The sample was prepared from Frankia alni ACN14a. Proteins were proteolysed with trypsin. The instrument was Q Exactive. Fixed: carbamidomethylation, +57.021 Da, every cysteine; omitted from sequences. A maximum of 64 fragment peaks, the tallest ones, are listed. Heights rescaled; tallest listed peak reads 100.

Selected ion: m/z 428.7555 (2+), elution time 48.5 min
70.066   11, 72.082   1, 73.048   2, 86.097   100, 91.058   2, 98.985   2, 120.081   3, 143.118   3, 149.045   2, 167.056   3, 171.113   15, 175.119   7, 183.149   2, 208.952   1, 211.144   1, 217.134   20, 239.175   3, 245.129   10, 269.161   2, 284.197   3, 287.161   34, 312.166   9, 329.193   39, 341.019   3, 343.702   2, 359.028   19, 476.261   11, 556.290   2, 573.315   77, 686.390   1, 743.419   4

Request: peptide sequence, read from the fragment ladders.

The neutral mass is 855.496 Da for the 2+ precursor at m/z 428.7555.

y series | from C-terminus | start H2O + H+ (19.018):
y1 175.119: +156.101 = R
y3 329.193: +154.074 = possibly G + P (order not shown)
y4 476.261: +147.068 = F
y5 573.315: +97.054 = P
y7 743.419: +170.104 = possibly A + V, or G + L/I (order not shown)
Final y -> MH+: 113.08 = L/I

b ladder as read from the N-terminus, with a proton (1.007) as the base:
b2 171.113: +170.106 = possibly A + V, or G + L/I (order not shown)
b3 284.197: +113.084 = L/I

Between the cleavages of b 171.113 and y 743.419, by the precursor mass: 57.02 = G

Putting the steps together: LGLPF[gap 154.074]R. This is not a full sequence. L = Leu or Ile.

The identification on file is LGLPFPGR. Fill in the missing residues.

PG weighs 154.074, for the gap of 154.074.
The whole peptide comes to 855.497 Da, against 855.496 measured.

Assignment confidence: near certain
Ions assigned: 70.066 immonium P, 86.097 immonium L/I, 120.081 immonium F, 143.118 a_2, 171.113 b_2, 175.119 y_1, 183.149 int LP-CO, 211.144 int LP, 217.134 int PF-CO, 245.129 int PF, 284.197 b_3, 287.161 y_5²⁺, 312.166 y_3-NH3, 329.193 y_3, 343.702 y_6²⁺, 476.261 y_4, 556.290 y_5-NH3, 573.315 y_5, 743.419 y_7